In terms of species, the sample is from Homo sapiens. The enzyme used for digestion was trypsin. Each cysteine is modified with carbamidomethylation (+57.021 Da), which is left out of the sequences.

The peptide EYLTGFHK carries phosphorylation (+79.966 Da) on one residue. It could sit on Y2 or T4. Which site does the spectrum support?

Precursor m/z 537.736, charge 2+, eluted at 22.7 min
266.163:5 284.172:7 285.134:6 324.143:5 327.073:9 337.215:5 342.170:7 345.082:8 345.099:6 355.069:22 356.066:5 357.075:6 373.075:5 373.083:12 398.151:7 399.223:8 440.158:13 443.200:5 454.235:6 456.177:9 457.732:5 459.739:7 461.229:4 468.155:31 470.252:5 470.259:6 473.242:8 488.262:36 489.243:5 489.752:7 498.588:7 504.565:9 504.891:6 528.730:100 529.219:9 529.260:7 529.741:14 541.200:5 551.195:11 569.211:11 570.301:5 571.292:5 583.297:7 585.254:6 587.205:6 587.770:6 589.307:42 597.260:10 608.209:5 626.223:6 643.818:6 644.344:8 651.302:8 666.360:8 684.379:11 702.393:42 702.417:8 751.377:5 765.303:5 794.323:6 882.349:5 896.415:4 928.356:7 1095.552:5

b2 at 373.083, y5 at 589.307 and y6 at 702.393: consistent with Y2, not with T4. site: Y2 | peptide: EY(+79.97)LTGFHK.

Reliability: almost certain
Peak identities: 266.163 = y2-18 | 284.172 = y2 | 285.134 = FH internal | 345.082 = a2 | 355.069 = b2-18 | 373.083 = b2 | 443.200 = TGFH internal | 468.155 = b3-18 | 470.252 = y4-18 | 488.262 = y4 | 528.730 = prec-18(2+) | 529.219 = prec-17(2+) | 571.292 = y5-18 | 587.205 = b4 | 589.307 = y5 | 626.223 = b5-18 | 684.379 = y6-18 | 702.393 = y6 | 928.356 = b7